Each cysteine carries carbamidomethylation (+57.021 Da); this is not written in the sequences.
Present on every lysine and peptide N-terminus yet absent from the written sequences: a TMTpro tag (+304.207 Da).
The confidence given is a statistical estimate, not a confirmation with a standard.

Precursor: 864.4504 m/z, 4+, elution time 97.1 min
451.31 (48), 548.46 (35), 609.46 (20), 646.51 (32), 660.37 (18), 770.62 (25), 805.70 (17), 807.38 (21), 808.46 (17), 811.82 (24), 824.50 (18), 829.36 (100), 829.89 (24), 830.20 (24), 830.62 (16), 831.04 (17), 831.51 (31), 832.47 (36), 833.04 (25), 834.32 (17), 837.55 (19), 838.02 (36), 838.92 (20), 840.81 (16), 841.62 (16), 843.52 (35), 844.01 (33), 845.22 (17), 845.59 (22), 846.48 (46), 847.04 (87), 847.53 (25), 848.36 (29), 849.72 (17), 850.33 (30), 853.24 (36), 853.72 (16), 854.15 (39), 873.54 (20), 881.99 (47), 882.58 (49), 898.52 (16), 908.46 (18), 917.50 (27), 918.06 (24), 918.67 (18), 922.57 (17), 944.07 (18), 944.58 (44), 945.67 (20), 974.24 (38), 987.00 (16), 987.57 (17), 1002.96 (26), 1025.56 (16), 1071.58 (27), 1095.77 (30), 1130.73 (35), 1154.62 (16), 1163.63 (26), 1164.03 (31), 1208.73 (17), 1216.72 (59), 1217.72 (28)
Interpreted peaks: y1 = 451.31, y3 = 609.46, b6 = 831.51, y15²⁺ = 853.72, y16²⁺ = 881.99, y6 = 898.52, y17²⁺ = 917.50, b7 = 944.58, b7+i = 945.67, y19²⁺ = 1025.56, b9 = 1130.73
Suggested sequence: VGEAGLLSVDCSEAGPGALGLEAVSDSGTK, probability 0.90
Mods: only the fixed ones
Mass error: -2.0 ppm
Explained intensity: 18%
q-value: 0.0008
From protein: Filamin-B (FLNB, O75369)
Precursor neutral mass: 3453.772 Da
Order not shown by the fragments: V1-L6, S8-V9, D10-C11, S12-E13, P16-V24, S25-S27, G28-T29

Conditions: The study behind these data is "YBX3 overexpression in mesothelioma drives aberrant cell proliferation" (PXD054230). Sampled organism(s): Homo sapiens. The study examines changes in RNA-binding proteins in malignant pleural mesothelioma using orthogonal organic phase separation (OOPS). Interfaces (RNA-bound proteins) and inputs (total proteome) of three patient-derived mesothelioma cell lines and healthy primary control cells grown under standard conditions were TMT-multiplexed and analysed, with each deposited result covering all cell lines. Sample details: material: cultured cells; extract: OOPS interface (RNA-bound proteins); mixed conditions: mesothelioma patient-derived cell lines 7T, 8T, 13T and healthy primary control cells. The digesting enzyme was trypsin. Instrument: Orbitrap Fusion Lumos, CID. Fragments were measured at unit resolution, so match them within 0.5 m/z.